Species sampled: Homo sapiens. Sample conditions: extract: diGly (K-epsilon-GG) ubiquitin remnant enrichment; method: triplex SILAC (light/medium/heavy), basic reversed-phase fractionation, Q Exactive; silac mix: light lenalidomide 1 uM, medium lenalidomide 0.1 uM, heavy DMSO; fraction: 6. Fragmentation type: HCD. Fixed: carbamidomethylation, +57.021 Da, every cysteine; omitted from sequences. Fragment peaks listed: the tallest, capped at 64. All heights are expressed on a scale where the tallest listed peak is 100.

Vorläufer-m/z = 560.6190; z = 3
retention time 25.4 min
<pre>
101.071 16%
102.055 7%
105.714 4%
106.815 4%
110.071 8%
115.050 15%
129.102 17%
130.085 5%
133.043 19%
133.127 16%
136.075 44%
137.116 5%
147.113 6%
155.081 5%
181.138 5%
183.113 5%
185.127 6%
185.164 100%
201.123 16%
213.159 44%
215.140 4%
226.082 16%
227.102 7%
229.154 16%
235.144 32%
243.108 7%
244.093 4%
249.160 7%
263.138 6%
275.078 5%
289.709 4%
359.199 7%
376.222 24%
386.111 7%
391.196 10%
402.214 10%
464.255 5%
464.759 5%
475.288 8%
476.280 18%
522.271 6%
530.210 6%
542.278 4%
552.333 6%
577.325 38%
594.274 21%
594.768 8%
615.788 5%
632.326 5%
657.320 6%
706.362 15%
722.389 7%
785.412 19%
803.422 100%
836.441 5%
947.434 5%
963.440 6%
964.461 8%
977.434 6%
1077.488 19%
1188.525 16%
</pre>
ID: VIYVQNCPETSKKN
Reliability: almost certain
PTMs: only the fixed ones
Formula: C72H118N20O24S
Precursor error: +0.2 ppm
Cleavages seen: 9 of 13
Protein: E3 ubiquitin-protein ligase MARCHF8 (MARCHF8, Q5T0T0)
Location: 235-248
Taxon: Homo sapiens
Measured neutral mass: 1678.835 Da
Order not fixed by the main ion series: V1-I2, S11-N14
Peak identities:
476.280: y4
577.325: y5
706.362: y6
803.422: y7
402.214: y7^2
963.440: y8
1077.488: y9
213.159: b2
376.222: b3
475.288: b4
115.050: y1-H2O
785.412: y7-H2O
1188.525: y10-NH3
594.274: y10-H2O^2
594.768: y10-NH3^2
185.164: a2
227.102: internal PE
235.144: internal YV-CO
243.108: internal QN
263.138: internal YV
275.078: internal NC
391.196: internal YVQ
101.071: immonium Q
102.055: immonium E
133.043: immonium C(cam)
136.075: immonium Y